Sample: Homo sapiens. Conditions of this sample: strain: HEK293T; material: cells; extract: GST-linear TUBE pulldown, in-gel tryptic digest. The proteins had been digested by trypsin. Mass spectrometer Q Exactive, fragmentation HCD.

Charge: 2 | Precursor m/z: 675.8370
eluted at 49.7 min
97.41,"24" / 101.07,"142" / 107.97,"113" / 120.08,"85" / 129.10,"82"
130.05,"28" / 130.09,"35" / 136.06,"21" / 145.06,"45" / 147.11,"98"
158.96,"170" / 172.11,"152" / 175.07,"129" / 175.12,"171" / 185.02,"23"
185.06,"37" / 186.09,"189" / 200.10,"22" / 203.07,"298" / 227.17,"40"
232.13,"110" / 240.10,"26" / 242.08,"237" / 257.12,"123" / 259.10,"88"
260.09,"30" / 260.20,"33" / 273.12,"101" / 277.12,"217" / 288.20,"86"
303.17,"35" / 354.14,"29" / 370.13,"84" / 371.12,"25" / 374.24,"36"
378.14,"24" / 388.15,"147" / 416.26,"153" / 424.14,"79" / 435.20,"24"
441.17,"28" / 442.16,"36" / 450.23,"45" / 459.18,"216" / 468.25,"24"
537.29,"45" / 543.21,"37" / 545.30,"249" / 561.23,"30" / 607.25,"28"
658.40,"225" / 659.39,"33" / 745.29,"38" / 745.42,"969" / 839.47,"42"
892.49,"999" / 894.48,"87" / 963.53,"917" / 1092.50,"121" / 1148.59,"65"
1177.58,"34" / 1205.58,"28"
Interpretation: DSGQAFSLEQLR (prob. 99%)
Modifications: none | Elemental formula: C57H91N17O21 | Calculated mass: 1349.6575 Da | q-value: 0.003 | Precursor neutral mass: 1349.659 Da
Explained peaks:
| m/z | ion |
|---|---|
| 175.12 | y1 |
| 288.20 | y2 |
| 416.26 | y3 |
| 545.30 | y4 |
| 745.42 | y6 |
| 892.49 | y7 |
| 963.53 | y8 |
| 203.07 | b2 |
| 260.09 | b3 |
| 388.15 | b4 |
| 459.18 | b5 |
| 537.29 | y9-H2O++ |
| 185.06 | b2-H2O |
| 242.08 | b3-H2O |
| 370.13 | b4-H2O |
| 371.12 | b4-NH3 |
| 441.17 | b5-H2O |
| 442.16 | b5-NH3 |
| 175.07 | a2 |
| 145.06 | SG internal |
| 172.11 | QA-CO internal |
| 186.09 | GQ internal |
| 200.10 | QA internal |
| 257.12 | GQA internal |
| 273.12 | SGQ internal |
| 101.07 | imm Q |
| 120.08 | imm F |